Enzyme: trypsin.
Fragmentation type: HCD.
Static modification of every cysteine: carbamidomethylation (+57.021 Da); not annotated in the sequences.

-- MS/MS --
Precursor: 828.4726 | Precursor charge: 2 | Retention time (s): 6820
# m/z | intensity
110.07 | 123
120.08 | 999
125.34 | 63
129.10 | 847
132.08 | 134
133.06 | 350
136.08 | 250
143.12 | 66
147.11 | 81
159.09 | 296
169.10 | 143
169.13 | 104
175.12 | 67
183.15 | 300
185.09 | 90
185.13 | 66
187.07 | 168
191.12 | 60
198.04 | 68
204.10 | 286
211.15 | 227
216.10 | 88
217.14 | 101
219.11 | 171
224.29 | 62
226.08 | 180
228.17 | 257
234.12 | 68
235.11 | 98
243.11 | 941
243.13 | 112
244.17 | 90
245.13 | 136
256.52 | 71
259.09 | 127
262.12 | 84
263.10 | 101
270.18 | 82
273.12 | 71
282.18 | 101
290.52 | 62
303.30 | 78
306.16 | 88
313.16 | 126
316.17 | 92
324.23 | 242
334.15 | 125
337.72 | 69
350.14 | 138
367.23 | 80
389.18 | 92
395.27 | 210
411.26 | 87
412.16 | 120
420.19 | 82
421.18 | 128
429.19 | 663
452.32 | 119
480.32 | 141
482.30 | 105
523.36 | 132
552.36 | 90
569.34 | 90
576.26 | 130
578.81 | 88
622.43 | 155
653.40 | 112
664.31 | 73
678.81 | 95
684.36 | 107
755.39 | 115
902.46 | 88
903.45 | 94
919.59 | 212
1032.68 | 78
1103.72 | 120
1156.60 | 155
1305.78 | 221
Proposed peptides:
1. VKPIIAPSILASDFAN (99%)
Modifications: none | Elemental formula: C77H126N18O22 | Precursor error: +0.7 ppm | Share of listed intensity explained: 34% | Backbone bonds with an ion: 8 of 15 | Order not fixed by the main ion series: V1-K2, P3-A6, P7-I9, S12-D13
Fragment assignments: 120.08 [immonium F], 133.06 [y1+], 204.10 [y2+], 228.17 [b2+], 324.23 [int(PII)], 211.15 [b2-NH3+], 1305.78 [b13+], 919.59 [b9+], 395.27 [int(PIIA)], 187.07 [y2-NH3+], 622.43 [b6+], 350.14 [int(SDF)], 1103.72 [b11+], 452.32 [int(KPII)], 653.40 [b13++], 482.30 [int(PSILA)], 282.18 [int(IAP)], 552.36 [b11++], 411.26 [int(PSIL)], 1032.68 [b10+]